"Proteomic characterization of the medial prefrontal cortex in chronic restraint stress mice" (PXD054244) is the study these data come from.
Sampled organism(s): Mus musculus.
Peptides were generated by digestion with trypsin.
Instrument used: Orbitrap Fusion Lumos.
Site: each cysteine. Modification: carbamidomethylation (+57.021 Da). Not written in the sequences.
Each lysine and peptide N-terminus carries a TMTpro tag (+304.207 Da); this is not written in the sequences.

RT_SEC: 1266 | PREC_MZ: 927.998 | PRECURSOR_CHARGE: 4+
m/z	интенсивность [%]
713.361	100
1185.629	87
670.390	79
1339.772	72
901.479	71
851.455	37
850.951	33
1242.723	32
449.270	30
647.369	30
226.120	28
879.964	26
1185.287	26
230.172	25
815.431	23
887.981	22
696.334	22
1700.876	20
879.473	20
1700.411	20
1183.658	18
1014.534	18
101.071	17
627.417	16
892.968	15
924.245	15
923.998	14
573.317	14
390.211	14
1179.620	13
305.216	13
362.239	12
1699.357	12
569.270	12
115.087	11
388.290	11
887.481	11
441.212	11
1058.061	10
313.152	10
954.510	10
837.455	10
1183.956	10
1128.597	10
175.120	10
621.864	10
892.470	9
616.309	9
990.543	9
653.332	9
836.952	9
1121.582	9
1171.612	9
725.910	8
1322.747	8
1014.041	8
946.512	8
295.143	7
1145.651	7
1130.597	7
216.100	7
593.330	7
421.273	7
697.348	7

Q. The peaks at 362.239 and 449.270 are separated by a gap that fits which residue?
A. A gap of 87.031 fits serine (S), residue mass 87.032.

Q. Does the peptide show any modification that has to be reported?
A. Modifications to report: none.

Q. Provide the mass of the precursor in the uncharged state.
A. That works out to 3707.963 Da: (m/z − 1.00728) × 4.

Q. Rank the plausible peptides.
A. GSPTPSGTRPTTGQATPQSQQPPKPPEQSR
Reliability: firm

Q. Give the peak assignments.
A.
ion	m/z
imm Q	101.071
y(1)+	175.120
internal QS	216.100
internal PQ	226.120
internal PQS-H2O	295.143
intact tag	305.216
internal PQS	313.152
b(1)+	362.239
y(3)+	390.211
a(2)+	421.273
internal PQSQ	441.212
b(2)+	449.270
internal PQSQQ	569.270
b(9)++	573.317
y(5)+	616.309
y(8)++	621.864
internal PPK	627.417
b(4)+	647.369
y(9)++	670.390
y(6)-NH3+	696.334
y(6)+	713.361
y(10)-NH3++	725.910
b(14)++	815.431
b(15)++	850.951
b(15)++ iso1	851.455
b(16)-H2O++	892.470
b(16)-NH3++	892.968
b(16)++	901.479
y(14)++	954.510
b(18)++	1014.041
b(18)++ iso1	1014.534
b(20)++	1121.582
b(9)-NH3+	1128.597
y(7)+	1145.651
b(21)++	1185.629
y(8)+	1242.723
y(9)-NH3+	1322.747
y(9)+	1339.772
b(15)+	1700.876